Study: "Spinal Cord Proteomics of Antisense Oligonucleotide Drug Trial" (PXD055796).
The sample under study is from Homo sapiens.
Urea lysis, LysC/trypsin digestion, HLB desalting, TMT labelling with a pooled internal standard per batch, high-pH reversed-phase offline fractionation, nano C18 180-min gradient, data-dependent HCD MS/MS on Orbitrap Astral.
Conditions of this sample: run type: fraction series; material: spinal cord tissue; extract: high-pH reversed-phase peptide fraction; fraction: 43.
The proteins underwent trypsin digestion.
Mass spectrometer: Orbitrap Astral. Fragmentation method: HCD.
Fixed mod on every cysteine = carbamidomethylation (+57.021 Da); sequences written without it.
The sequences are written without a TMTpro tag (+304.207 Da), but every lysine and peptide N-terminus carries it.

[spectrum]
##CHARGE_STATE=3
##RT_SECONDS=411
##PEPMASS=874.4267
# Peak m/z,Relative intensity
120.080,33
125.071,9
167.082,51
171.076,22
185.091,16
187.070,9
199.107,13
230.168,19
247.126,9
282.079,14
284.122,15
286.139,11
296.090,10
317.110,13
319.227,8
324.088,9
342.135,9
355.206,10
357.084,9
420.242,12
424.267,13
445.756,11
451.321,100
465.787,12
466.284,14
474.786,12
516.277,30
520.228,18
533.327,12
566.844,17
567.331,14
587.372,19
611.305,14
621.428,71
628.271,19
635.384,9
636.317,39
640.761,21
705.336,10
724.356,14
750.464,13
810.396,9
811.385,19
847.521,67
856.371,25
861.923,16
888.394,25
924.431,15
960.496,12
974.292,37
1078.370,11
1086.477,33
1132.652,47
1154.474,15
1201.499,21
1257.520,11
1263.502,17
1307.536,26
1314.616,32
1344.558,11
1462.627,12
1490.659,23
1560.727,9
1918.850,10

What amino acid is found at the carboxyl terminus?
K (lysine).

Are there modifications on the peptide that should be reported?
No modifications to list.

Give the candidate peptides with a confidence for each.
* DSESSNDDTSFPSTPEGIK (almost certain)

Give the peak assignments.
- imm F, 120.080
- int. PST, 286.139
- int. SND, 317.110
- b1, 420.242
- y5²⁺, 424.267
- y1, 451.321
- y6-H2O²⁺, 465.787
- y6-H2O²⁺ 13C, 466.284
- y6²⁺, 474.786
- y3, 621.428
- b3, 636.317
- b4-H2O, 705.336
- y4, 750.464
- y5, 847.521
- b6, 924.431
- y8, 1132.652
- b8, 1154.474

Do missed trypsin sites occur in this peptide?
Zero.

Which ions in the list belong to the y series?
y1, y3, y4, y5, y6 and y8.

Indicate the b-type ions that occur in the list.
b1, b3, b6 and b8.

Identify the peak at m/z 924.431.
The ion b6 gives the peak at m/z 924.431; it corresponds to the first 6 residues (DSESSN), charge 1+.